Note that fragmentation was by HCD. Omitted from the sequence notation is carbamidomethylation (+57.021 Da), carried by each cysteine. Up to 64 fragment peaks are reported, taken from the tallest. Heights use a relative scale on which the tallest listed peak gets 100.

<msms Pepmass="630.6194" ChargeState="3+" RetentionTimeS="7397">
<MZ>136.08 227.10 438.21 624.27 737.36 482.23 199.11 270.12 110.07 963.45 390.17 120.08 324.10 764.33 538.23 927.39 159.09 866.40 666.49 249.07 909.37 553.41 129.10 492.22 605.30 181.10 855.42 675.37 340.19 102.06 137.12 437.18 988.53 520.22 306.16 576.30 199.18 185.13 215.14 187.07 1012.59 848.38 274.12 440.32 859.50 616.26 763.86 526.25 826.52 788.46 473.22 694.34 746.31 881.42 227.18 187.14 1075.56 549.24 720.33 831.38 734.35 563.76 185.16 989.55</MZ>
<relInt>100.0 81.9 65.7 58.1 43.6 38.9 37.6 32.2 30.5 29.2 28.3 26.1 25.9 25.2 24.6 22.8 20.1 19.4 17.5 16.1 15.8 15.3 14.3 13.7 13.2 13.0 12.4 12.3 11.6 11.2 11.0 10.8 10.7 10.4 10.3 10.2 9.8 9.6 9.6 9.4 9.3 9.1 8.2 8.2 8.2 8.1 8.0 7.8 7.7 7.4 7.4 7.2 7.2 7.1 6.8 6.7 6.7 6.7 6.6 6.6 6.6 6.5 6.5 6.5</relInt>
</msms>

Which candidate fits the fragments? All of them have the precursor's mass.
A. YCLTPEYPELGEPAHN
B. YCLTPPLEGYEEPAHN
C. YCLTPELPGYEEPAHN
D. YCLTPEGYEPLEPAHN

A. b and y ions matched: 13 for A, 5 for B, 7 for C and 7 for D.

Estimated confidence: 99%
Peak assignments: imm. E = 102.06; imm. H = 110.07; imm. Y = 136.08; internal TP-H2O = 181.10; internal GE = 187.07; internal LT-CO = 187.14; internal TP = 199.11; internal LT = 215.14; internal PE = 227.10; y2 = 270.12; internal CL = 274.12; internal PAH = 306.16; b2 = 324.10; internal PEL = 340.19; internal PEY = 390.17; b3 = 437.18; y4 = 438.21; y9-H2O++ = 473.22; y9++ = 482.23; b4-H2O = 520.22; internal PELGE = 526.25; b4 = 538.23; y5-H2O = 549.24; y10++ = 563.76; internal PEYPE = 616.26; y6 = 624.27; y7-NH3 = 720.33; y7 = 737.36; b6 = 764.33; y8-H2O = 848.38; y8 = 866.40; b7-H2O = 909.37; b7 = 927.39; y9 = 963.45